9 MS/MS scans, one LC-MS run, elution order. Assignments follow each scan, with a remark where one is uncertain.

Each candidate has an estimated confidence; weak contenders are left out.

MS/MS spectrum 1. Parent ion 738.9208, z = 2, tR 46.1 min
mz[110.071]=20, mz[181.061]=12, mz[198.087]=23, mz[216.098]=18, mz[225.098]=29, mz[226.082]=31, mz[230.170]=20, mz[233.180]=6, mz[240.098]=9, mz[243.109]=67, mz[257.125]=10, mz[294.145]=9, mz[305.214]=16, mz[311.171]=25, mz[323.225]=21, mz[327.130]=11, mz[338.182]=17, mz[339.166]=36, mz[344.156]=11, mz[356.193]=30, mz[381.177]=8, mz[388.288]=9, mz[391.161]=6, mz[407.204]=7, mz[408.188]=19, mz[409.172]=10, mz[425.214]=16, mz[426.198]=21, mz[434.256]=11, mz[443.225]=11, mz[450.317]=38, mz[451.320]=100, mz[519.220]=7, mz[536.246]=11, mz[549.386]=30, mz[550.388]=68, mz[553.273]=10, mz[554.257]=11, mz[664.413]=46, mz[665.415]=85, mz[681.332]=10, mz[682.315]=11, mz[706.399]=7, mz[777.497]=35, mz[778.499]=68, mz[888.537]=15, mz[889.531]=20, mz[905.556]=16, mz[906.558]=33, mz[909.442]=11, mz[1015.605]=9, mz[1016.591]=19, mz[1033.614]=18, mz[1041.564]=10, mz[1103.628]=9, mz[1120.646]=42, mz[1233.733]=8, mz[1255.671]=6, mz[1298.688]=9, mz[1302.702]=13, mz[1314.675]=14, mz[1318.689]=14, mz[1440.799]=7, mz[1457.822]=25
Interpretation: QNLSQQLDVK[+304.2071]
Confidence: 99%
Neutral mass: 1475.827 Da
Fragment annotation: 451.320 [y1 +K[+304.2071]]; 550.388 [y2 +V]; 665.415 [y3 +D]; 778.499 [y4 +L]; 906.558 [y5 +Q]; 243.109 [b2 +QN]; 356.193 [b3 +L]; 443.225 [b4 +S]; 889.531 [y5-NH3]; 1103.628 [y7-H2O]; 225.098 [b2-H2O]; 226.082 [b2-NH3]; 338.182 [b3-H2O]; 339.166 [b3-NH3]; 425.214 [b4-H2O]; 426.198 [b4-NH3]; 553.273 [b5-H2O]; 554.257 [b5-NH3]; 681.332 [b6-H2O]; 682.315 [b6-NH3]; 909.442 [b8-H2O]; 198.087 [internal SQ-H2O]; 216.098 [internal SQ]; 257.125 [internal QQ]; 344.156 [internal SQQ]; 305.214 [intact tag]

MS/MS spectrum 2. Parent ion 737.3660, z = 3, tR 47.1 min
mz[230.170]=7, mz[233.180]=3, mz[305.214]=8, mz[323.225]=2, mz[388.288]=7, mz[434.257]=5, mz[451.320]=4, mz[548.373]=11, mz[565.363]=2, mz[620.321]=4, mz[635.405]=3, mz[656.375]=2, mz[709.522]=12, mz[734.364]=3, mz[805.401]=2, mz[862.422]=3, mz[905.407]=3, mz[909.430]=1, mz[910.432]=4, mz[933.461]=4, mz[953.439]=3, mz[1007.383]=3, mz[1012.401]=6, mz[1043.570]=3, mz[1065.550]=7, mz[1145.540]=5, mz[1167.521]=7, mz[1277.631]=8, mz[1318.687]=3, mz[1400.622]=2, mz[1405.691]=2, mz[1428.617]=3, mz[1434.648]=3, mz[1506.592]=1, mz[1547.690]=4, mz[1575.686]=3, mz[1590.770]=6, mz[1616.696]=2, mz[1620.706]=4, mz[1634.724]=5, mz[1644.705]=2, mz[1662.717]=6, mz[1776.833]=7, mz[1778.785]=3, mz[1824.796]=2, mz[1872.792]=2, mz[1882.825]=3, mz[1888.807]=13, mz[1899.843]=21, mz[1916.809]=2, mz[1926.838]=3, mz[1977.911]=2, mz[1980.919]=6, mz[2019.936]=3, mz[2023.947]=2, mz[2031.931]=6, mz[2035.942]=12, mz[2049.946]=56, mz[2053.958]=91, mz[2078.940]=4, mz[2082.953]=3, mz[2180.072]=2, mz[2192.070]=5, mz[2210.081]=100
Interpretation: [+304.2071]-EGEGGAGAPDSSSFSPK[+304.2071] + a sodium ion in place of a proton (+21.982 Da) (site open)
Confidence: 90%
Neutral mass: 2209.076 Da
Fragment annotation: 451.320 [y1 +K[+304.2071]]; 548.373 [y2 +P]; 635.405 [y3 +S]; 1043.570 [y7]; 1277.631 [y9 +PD[+21.9819]]; 1405.691 [y11 +GA]; 1590.770 [y14 +GGA]; 1776.833 [y16 +GE]; 434.257 [b1 +[+304.2071]-E]; 620.321 [b3 +GE]; 734.364 [b5 +GG]; 805.401 [b6 +A]; 862.422 [b7 +G]; 933.461 [b8 +A]; 1167.521 [b10 +PD[+21.9819]]; 1428.617 [b13 +SSS]; 1575.686 [b14 +F]; 1662.717 [b15 +S]; 1644.705 [b15-H2O]; 1400.622 [a13]; 1547.690 [a14]; 1634.724 [a15]; 2210.081 [p]; 305.214 [intact tag]

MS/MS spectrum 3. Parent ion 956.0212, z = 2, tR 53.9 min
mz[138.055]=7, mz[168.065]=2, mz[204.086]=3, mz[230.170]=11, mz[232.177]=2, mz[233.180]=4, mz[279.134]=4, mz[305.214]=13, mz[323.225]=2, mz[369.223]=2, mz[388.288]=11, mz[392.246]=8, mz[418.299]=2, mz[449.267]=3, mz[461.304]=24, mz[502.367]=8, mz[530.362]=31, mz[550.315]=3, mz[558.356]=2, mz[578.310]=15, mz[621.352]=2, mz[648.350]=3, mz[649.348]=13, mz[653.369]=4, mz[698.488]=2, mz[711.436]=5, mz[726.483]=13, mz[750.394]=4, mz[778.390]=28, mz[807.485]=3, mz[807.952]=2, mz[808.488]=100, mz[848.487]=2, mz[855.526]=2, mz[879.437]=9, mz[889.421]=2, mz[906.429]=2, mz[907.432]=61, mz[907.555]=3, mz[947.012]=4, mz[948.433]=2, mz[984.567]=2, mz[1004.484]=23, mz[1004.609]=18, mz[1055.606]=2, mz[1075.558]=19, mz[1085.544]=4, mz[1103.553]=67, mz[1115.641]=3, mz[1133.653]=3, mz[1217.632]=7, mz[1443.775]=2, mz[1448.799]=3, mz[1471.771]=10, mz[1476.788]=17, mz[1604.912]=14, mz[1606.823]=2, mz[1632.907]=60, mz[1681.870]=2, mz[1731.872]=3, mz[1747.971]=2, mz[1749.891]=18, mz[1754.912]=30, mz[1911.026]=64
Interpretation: [+304.2071]-SGEAEEPVPK[+304.2071]PY
Confidence: 99%
Neutral mass: 1910.028 Da
Fragment annotation: 279.134 [y2 +PY]; 711.436 [y3 +K[+304.2071]]; 808.488 [y4 +P]; 907.555 [y5 +V]; 1004.609 [y6 +P]; 1133.653 [y7 +E]; 392.246 [b1 +[+304.2071]-S]; 449.267 [b2 +G]; 578.310 [b3 +E]; 649.348 [b4 +A]; 778.390 [b5 +E]; 907.432 [b6 +E]; 1004.484 [b7 +P]; 1103.553 [b8 +V]; 1632.907 [b10 +PK[+304.2071]]; 1115.641 [y7-H2O]; 889.421 [b6-H2O]; 1085.544 [b8-H2O]; 807.952 [b10-H2O++]; 550.315 [a3]; 621.352 [a4]; 750.394 [a5]; 879.437 [a6]; 1075.558 [a8]; 1604.912 [a10]; 947.012 [p-H2O++]; 1911.026 [p]; 502.367 [internal PK[+304.2071]-CO]; 530.362 [internal PK[+304.2071]]; 726.483 [internal PVPK[+304.2071]]; 305.214 [intact tag]

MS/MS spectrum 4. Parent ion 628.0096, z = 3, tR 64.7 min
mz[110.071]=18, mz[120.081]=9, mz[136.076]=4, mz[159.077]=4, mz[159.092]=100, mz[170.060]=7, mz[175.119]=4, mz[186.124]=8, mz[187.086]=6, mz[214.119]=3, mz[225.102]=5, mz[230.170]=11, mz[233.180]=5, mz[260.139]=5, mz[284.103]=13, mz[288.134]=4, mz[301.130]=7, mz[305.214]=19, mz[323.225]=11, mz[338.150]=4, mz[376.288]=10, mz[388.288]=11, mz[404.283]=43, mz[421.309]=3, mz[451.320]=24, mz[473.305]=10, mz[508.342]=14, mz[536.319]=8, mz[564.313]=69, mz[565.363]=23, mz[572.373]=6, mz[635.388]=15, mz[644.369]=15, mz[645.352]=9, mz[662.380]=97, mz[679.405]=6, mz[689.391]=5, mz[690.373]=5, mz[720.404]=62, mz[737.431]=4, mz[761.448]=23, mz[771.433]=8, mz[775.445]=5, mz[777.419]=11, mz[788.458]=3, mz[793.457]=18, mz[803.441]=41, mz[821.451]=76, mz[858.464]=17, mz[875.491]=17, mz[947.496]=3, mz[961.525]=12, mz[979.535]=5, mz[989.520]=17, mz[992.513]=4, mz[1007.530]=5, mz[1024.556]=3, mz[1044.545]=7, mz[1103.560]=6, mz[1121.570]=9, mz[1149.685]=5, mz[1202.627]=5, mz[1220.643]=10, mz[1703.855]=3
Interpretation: [+304.2071]-VC[+57.0215]VGTWNVN[-17.0265]GGK[+304.2071]
Confidence: 75%
Neutral mass: 1881.007 Da
Fragment annotation: 451.320 [y1 +K[+304.2071]]; 508.342 [y2 +G]; 565.363 [y3 +G]; 662.380 [y4 +N[-17.0265]]; 761.448 [y5 +V]; 875.491 [y6 +N]; 404.283 [b1 +[+304.2071]-V]; 564.313 [b2 +C[+57.0215]]; 720.404 [b4 +VG]; 821.451 [b5 +T]; 1007.530 [b6 +W]; 1121.570 [b7 +N]; 1220.643 [b8 +V]; 644.369 [y4-H2O]; 645.352 [y4-NH3]; 858.464 [y6-NH3]; 1044.545 [y7-NH3]; 803.441 [b5-H2O]; 989.520 [b6-H2O]; 1103.560 [b7-H2O]; 1202.627 [b8-H2O]; 376.288 [a1]; 536.319 [a2]; 635.388 [a3]; 793.457 [a5]; 979.535 [a6]; 159.077 [internal GT]; 186.124 [internal NV-CO]; 214.119 [internal NV]; 260.139 [internal TW-CO]; 288.134 [internal TW]; 301.130 [internal WN]; 159.092 [immonium W]; 305.214 [intact tag]

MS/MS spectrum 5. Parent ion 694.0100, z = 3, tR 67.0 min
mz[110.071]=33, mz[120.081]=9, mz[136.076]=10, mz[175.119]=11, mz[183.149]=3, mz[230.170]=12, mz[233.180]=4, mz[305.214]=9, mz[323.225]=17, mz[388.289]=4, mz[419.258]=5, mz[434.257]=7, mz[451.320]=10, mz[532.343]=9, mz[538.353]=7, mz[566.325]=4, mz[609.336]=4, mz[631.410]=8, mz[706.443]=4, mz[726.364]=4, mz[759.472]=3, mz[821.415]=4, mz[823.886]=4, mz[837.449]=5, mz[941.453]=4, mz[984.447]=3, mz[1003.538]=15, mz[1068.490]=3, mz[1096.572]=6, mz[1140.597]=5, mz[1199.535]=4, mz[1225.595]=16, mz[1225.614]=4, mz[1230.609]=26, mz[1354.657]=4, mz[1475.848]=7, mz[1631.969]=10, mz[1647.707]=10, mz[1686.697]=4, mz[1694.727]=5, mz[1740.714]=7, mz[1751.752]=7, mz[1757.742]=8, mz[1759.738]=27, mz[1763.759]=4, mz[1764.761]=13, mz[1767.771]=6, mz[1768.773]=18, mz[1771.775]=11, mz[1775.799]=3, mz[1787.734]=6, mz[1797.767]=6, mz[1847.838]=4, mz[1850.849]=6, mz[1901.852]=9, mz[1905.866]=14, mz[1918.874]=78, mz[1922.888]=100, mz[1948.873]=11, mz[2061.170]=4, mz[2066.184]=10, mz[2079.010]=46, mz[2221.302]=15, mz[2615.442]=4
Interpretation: unknown
Neutral mass: 2079.008 Da

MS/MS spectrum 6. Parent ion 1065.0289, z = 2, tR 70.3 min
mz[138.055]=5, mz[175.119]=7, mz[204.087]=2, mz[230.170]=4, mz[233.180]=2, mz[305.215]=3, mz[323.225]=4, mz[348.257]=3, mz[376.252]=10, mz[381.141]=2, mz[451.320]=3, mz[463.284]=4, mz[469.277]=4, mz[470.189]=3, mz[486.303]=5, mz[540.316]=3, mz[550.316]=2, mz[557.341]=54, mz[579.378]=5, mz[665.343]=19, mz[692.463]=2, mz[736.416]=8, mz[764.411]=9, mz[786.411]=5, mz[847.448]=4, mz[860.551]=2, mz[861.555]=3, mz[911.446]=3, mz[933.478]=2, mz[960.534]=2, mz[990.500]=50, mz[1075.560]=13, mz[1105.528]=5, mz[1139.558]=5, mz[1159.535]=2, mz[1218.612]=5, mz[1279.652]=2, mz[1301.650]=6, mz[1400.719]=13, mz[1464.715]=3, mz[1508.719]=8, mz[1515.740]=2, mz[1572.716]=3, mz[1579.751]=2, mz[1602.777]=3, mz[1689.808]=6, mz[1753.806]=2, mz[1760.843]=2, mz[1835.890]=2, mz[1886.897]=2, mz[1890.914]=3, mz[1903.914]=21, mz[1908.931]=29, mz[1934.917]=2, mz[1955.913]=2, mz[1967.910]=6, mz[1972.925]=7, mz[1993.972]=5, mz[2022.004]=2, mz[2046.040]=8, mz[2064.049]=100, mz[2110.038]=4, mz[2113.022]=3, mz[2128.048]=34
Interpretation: [+304.2071]-ASSDVM[+15.9949]LN[+0.9840]GFGGDAPTLR
Confidence: 99%
Neutral mass: 2128.043 Da
Fragment annotation: 175.119 [y1 +R]; 486.303 [y4 +PTL]; 557.341 [y5 +A]; 786.411 [y8 +GGD]; 933.478 [y9 +F]; 990.500 [y10 +G]; 1105.528 [y11 +N[+0.9840]]; 1218.612 [y12 +L]; 1464.715 [y14 +VM[+15.9949]]; 1579.751 [y15 +D]; 1753.806 [y17 +SS]; 376.252 [b1 +[+304.2071]-A]; 463.284 [b2 +S]; 550.316 [b3 +S]; 665.343 [b4 +D]; 764.411 [b5 +V]; 911.446 [b6 +M[+15.9949]]; 1139.558 [b8 +LN[+0.9840]]; 1572.716 [b13]; 469.277 [y4-NH3]; 540.316 [y5-NH3]; 1301.650 [y13-CH4SO]; 1400.719 [y14-CH4SO]; 1515.740 [y15-CH4SO]; 1602.777 [y16-CH4SO]; 1689.808 [y17-CH4SO]; 847.448 [b6-CH4SO]; 960.534 [b7-CH4SO]; 1075.560 [b8-CH4SO]; 1279.652 [b10-CH4SO]; 1508.719 [b13-CH4SO]; 348.257 [a1]; 736.416 [a5]; 305.215 [intact tag]

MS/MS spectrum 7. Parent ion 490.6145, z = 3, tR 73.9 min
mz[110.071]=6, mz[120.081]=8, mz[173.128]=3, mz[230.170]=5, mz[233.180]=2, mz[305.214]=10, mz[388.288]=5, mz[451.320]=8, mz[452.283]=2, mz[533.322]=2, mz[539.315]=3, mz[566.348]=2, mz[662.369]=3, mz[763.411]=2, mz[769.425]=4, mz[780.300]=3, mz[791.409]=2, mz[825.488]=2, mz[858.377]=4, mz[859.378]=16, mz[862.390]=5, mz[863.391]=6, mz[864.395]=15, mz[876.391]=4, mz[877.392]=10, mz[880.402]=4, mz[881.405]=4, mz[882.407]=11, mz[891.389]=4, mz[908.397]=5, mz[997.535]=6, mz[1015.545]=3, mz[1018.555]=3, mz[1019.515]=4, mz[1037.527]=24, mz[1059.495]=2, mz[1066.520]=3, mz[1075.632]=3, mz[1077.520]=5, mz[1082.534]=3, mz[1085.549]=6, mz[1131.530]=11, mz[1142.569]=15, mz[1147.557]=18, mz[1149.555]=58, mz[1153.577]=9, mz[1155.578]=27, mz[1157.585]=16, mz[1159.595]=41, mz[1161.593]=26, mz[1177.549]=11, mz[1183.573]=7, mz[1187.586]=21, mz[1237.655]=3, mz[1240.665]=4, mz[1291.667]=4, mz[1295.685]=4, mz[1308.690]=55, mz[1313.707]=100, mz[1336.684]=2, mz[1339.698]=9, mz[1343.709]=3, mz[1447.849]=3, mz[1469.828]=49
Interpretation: unidentified
Neutral mass: 1468.822 Da

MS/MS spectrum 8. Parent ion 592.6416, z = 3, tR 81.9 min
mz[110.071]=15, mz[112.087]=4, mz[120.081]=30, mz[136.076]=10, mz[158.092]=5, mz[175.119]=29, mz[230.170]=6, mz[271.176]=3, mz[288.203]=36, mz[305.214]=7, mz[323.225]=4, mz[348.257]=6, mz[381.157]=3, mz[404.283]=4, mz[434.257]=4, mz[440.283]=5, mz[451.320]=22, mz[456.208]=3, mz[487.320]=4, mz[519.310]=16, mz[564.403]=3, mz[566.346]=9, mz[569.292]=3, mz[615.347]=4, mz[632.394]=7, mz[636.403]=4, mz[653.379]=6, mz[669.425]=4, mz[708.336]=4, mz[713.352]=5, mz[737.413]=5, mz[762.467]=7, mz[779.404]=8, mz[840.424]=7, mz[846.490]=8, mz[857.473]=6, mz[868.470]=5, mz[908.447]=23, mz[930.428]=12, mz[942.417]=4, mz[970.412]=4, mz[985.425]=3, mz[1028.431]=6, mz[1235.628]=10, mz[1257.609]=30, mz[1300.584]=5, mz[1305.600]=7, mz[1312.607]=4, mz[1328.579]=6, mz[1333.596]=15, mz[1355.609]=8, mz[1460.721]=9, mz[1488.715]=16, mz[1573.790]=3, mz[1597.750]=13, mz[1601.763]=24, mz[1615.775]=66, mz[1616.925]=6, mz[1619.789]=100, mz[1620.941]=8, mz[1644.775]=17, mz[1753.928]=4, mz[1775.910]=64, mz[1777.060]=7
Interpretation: [+304.2071]-VDLVDENFTELR plus a sodium ion in place of a proton (+21.982 Da), site not determined
Confidence: 90%
Neutral mass: 1774.903 Da
Fragment annotation: 175.119 [y1 +R]; 288.203 [y2 +L]; 779.404 [y6]; 908.447 [y7 +E]; 1257.609 [y10 +LVD[+21.9819]]; 404.283 [b1 +[+304.2071]-V]; 519.310 [b2 +D]; 632.394 [b3 +L]; 868.470 [b5 +VD[+21.9819]]; 1488.715 [b10]; 158.092 [y1-NH3]; 271.176 [y2-NH3]; 1028.431 [y8-NH3]; 1355.609 [y11-NH3]; 1460.721 [a10]; 1775.910 [p]; 112.087 [immonium R-NH3]; 120.081 [immonium F]; 305.214 [intact tag]

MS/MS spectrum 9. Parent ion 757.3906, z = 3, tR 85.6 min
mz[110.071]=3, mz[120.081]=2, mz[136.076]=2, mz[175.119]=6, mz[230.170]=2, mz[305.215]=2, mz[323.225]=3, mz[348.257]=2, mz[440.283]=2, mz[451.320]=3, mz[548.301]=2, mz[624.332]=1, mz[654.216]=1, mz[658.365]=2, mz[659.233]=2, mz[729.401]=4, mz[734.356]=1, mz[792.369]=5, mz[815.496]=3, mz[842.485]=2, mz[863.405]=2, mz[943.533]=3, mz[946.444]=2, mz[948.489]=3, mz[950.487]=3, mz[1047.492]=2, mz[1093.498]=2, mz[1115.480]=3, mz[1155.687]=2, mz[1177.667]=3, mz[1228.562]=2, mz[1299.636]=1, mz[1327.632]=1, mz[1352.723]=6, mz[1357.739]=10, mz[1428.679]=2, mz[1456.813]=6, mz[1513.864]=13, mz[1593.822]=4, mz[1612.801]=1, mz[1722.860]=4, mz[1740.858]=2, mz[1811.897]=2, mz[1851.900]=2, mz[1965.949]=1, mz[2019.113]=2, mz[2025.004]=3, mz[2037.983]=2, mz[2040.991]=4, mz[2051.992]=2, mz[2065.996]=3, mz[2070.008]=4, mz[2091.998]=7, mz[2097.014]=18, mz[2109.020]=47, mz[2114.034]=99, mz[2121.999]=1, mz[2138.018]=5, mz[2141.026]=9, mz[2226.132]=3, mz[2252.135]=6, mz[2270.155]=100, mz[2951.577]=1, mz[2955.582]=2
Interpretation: [+304.2071]-NEEDATELVTLAQAVNAR with a sodium ion in place of a proton (+21.982 Da); the site is not settled
Confidence: 40%
Neutral mass: 2269.150 Da
Fragment annotation: 175.119 [y1 +R]; 658.365 [y6]; 729.401 [y7 +A]; 842.485 [y8 +L]; 943.533 [y9 +T]; 1155.687 [y11 +LV]; 1593.822 [y15]; 1722.860 [y16 +E]; 1851.900 [y17 +E]; 548.301 [b2 +[+304.2071]-NE]; 792.369 [b4 +ED]; 863.405 [b5 +A]; 1115.480 [b7 +TE[+21.9819]]; 1228.562 [b8 +L]; 1327.632 [b9 +V]; 1428.679 [b10 +T]; 1612.801 [b12 +LA]; 1740.858 [b13 +Q]; 1811.897 [b14 +A]; 2025.004 [b16 +VN]; 946.444 [b6-H2O]; 1299.636 [a9]; 2270.155 [p]; 305.215 [intact tag]

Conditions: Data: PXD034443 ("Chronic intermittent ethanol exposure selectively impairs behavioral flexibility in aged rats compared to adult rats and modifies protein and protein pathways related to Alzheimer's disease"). Sample origin: Rattus norvegicus. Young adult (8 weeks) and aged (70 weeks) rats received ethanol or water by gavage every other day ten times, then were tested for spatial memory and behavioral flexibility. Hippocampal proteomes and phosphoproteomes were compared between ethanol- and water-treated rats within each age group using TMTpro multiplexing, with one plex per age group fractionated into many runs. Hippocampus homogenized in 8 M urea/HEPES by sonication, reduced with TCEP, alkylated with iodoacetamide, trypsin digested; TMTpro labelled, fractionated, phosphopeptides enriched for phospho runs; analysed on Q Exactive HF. Sample details: material: hippocampus; time: young adult (8 weeks old at start); tmt mix: ethanol gavage and water gavage rats; fraction: 15. Protein cleavage by trypsin. Tandem mass spectra were obtained on Q Exactive HF.